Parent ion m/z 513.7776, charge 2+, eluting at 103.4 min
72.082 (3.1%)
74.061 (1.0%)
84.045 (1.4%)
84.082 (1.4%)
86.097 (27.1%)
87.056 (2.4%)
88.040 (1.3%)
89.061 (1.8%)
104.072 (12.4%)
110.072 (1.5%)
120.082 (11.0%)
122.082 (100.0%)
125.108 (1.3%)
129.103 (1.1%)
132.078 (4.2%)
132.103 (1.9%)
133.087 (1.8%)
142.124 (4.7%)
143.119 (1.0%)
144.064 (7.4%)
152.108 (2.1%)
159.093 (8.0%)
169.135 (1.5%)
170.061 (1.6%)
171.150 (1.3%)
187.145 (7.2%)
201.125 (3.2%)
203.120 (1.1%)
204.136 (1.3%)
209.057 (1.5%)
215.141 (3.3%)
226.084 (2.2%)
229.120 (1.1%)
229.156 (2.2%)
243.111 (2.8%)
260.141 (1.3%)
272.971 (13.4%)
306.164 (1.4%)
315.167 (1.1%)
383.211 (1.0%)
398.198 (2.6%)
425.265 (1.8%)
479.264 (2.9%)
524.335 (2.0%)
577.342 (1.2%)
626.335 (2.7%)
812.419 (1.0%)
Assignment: LTWFFQGK, 99%
Modifications: none
Theoretical neutral mass: 1025.5335 Da
Share of listed intensity explained: 28%
Cleavages seen: 4 of 7
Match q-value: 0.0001
Source protein: Putative receptor mediating netrin-dependent axon guidance (A0A4D5S1A1)
Location: 331-338
Neutral mass: 1025.541 Da
Identified fragments: 86.097 imm. L/I; 120.082 imm. F; 159.093 imm. W; 187.145 a2; 215.141 b2; 479.264 y4; 626.335 y5; 398.198 y6-NH3^2; 84.045 imm. Q-NH3; 84.082 imm. K-NH3; 204.136 y2; 129.103 y1-H2O; 315.167 y3-NH3; 383.211 b3-H2O; 812.419 y6; 74.061 imm. T

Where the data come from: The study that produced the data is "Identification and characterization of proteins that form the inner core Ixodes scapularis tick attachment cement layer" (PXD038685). The study covers Ixodes scapularis and Oryctolagus cuniculus. Proteins were proteolysed with trypsin. Measurements were performed with Q Exactive HF as the instrument.